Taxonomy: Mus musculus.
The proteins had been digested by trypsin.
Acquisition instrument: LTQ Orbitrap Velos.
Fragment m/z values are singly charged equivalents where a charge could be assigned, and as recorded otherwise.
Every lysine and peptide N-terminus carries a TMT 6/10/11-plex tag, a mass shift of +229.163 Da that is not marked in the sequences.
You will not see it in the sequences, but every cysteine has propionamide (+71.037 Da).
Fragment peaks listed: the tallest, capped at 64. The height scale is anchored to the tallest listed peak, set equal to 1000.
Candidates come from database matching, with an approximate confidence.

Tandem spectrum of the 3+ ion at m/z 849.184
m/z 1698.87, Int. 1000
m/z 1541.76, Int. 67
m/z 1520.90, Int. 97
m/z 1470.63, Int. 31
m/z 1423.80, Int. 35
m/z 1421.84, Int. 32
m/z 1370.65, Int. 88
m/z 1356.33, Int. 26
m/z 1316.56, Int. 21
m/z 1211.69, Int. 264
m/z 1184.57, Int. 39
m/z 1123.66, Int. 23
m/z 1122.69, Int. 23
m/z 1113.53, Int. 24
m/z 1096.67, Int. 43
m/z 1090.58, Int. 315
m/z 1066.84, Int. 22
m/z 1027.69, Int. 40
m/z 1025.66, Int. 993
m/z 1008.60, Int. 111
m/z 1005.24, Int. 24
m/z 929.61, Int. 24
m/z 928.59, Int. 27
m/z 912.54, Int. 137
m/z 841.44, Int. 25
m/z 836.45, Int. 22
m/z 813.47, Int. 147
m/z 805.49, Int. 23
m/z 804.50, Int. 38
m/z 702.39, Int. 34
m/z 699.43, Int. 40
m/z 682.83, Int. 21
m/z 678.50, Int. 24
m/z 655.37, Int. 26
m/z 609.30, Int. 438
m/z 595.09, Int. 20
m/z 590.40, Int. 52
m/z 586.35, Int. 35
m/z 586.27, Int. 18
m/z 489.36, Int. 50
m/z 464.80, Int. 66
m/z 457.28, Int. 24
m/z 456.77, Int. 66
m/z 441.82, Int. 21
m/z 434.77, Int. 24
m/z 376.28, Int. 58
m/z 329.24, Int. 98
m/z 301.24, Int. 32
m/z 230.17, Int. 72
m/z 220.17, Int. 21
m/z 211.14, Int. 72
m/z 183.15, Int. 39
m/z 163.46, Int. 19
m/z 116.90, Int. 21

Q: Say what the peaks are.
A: y1 at 376.28, y2 at 489.36, y3 at 590.40, y6 at 928.59, y6 2+ at 464.80, y7 at 1025.66, b5 at 813.47, b6 at 912.54, b8 at 1096.67, b9 at 1211.69, b11 at 1421.84, b12 at 1520.90, b7-NH3 at 1008.60, int(PL-CO) at 183.15, int(PL) at 211.14, cleaved tag at 230.17

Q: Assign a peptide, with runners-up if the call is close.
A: LVNQEVLADPLVPPQLTIK [98%]

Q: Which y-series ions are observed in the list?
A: y1, y2, y3, y6 and y7.

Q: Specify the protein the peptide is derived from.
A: NADH-ubiquinone oxidoreductase 75 kDa subunit, mitochondrial (Ndufs1, Q91VD9), residues 674 to 692.

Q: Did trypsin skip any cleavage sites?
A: There are none.

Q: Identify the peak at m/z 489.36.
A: m/z 489.36 is y2: the last 2 residues (IK), charge 1+.